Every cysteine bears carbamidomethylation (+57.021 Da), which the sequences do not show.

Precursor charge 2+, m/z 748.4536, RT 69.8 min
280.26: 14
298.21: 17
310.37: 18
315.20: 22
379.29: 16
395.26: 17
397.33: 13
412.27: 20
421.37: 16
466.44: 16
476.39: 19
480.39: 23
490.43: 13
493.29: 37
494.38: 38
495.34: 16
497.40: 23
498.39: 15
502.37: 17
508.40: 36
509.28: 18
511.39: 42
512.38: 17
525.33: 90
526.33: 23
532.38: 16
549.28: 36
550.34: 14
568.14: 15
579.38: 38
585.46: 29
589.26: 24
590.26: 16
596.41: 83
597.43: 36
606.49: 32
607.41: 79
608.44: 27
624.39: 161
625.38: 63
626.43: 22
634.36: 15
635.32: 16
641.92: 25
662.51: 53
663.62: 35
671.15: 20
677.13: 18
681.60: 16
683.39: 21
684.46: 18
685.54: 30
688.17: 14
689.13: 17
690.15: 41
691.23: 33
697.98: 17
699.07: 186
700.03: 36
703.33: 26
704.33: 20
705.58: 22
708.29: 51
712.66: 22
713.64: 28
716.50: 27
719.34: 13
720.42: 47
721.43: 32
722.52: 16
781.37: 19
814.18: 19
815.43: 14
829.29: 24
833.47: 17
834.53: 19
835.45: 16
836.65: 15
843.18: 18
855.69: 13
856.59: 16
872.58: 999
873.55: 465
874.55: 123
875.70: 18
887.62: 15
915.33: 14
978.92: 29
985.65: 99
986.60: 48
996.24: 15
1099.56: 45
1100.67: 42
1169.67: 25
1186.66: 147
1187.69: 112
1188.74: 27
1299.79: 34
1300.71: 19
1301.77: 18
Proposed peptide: VPISNIPILQFVR
Match confidence: firm, 99%
Lower-ranked matches: nothing close
Formula: C71H118N18O17
Calculated mass: 1494.8922 Da
Intensity explained: 61%
Backbone bonds with an ion: 8 of 12
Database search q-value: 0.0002
Organism: Trypanosoma cruzi
Neutral mass: 1494.893 Da
Order not shown by the fragments: P7-I8, Q10-R13
Ion assignments: 494.38: b5-NH3+, 495.34: b5-NH3+ 13C, 511.39: b5+, 512.38: b5+ 13C, 549.28: y4+, 550.34: y4+ 13C, 596.41: a6+, 606.49: b6-H2O+, 607.41: b6-NH3+, 608.44: b6-NH3+ 13C, 624.39: b6+, 625.38: b6+ 13C, 662.51: y5+, 699.07: y12++, 703.33: b7-H2O+, 872.58: y7+, 873.55: y7+ 13C, 985.65: y8+, 986.60: y8+ 13C, 1099.56: y9+, 1169.67: y10-NH3+, 1186.66: y10+, 1187.69: y10+ 13C, 1299.79: y11+, 1300.71: y11+ 13C

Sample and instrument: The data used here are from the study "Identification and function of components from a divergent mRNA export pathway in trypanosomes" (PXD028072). Sampled organism(s): Trypanosoma cruzi Dm28c. Sample conditions: strain: Dm28c; genotype: wild type. Digestion was done with trypsin. Instrument: LTQ Orbitrap XL ETD. Expect fragment mass errors of up to 0.5 m/z.